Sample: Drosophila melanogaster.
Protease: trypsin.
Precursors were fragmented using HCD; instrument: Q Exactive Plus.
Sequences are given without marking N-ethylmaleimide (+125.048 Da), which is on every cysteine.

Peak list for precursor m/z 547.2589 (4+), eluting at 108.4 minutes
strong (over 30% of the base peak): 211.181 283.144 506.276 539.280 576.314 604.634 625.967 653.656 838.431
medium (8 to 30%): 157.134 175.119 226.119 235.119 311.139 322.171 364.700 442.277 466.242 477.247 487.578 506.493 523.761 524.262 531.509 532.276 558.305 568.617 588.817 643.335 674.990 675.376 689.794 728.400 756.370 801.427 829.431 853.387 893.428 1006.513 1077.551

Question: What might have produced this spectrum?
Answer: YFGDKDM(+15.99)HVALSYHLM(+15.99)AR
Match confidence: 99%

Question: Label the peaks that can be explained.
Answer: 175.119 is y1, 283.144 is a2, 311.139 is b2, 322.171 is y5^2, 442.277 is y4-CH4SO, 487.578 is y12^3, 506.276 is y4, 506.493 is y17^4, 539.280 is y9^2, 568.617 is y14^3, 588.817 is y10^2, 625.967 is y16^3, 643.335 is y5, 674.990 is y17^3, 829.431 is y7-CH4SO, 893.428 is y7, 1006.513 is y8, 1077.551 is y9